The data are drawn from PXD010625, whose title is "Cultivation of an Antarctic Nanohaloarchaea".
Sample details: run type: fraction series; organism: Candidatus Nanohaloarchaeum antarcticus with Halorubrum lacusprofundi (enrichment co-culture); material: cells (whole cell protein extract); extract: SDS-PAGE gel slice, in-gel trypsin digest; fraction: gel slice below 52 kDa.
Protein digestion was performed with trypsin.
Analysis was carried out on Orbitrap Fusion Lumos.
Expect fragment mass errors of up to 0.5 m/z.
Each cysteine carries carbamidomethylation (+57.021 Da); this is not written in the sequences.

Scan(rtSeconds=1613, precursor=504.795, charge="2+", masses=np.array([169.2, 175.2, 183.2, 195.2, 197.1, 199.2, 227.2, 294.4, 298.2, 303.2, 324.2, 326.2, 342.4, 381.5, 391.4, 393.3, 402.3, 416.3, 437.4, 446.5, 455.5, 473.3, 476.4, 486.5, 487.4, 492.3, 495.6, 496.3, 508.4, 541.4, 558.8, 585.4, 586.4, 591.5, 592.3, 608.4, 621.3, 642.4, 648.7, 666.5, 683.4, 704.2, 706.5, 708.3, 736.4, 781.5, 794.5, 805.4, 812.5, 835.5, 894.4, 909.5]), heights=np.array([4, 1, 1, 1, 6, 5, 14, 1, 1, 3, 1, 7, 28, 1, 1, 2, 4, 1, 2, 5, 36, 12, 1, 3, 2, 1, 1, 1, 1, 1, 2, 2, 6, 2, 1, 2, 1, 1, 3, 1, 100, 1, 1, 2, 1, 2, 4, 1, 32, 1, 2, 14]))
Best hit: VPEPIAVQR (99%)
Elemental formula: C45H77N13O13
Calculated monoisotopic mass: 1007.5764 Da
Share of listed intensity explained: 78%
Cleavages seen: 7 of 8
Neutral mass: 1007.575 Da
Residues whose order the peaks leave open: Q8-R9
Interpreted peaks:
169.2  a2
197.1  b2
303.2  y2
326.2  b3
342.4  y6^2+
402.3  y3
446.5  y8-H2O^2+
455.5  y8^2+
473.3  y4
586.4  y5
683.4  y6
794.5  y7-H2O
812.5  y7
909.5  y8